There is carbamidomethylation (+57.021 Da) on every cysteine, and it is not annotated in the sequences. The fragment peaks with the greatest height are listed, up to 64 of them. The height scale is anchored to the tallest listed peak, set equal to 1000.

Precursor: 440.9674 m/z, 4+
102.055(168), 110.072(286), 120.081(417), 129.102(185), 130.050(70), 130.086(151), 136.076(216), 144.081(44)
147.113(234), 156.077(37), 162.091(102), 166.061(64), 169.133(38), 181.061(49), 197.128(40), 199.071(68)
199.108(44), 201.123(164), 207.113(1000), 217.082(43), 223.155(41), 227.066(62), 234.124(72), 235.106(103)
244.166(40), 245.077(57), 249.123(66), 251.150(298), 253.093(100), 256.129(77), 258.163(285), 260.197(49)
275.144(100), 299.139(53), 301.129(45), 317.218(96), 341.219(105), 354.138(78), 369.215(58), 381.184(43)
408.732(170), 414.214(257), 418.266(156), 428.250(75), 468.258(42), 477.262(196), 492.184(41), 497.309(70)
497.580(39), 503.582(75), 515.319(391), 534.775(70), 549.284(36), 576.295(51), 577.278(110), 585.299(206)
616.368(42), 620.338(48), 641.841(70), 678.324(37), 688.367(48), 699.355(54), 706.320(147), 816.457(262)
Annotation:
* 147.113 = y1+
* 620.338 = y5+
* 816.457 = y7+
* 408.732 = y7++
* 477.262 = y8++
* 534.775 = y9++
* 585.299 = y10++
* 641.841 = y11++
* 699.355 = y12++
* 235.106 = b2+
* 129.102 = y1-H2O+
* 130.086 = y1-NH3+
* 468.258 = y8-H2O++
* 576.295 = y10-H2O++
* 207.113 = a2+
* 169.133 = PV-CO internal
* 197.128 = PV internal
* 199.071 = TD-H2O internal
* 201.123 = VT internal
* 217.082 = TD internal
* 227.066 = ED-H2O internal
* 245.077 = ED internal
* 253.093 = DH internal
* 354.138 = TDH internal
* 102.055 = Imm-E
* 110.072 = Imm-H
* 120.081 = Imm-F
Peptide call: SFEDLTDHPVTRSEK
Probability: 99%
Other possibilities: n/a
Error: +1.6 ppm; Intensity explained: 55%; Cleavages seen: 9 of 14; Protein match: Disintegrin and metalloproteinase domain-containing protein 17 (ADAM17, P78536); Location: 791-805; Taxon: Homo sapiens

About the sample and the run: The specimen is from Homo sapiens. Sample conditions: material: colorectal tissue, microdissected cells (FFPE); clinical group: adenoma. Proteolysis: trypsin. Precursors were fragmented using HCD.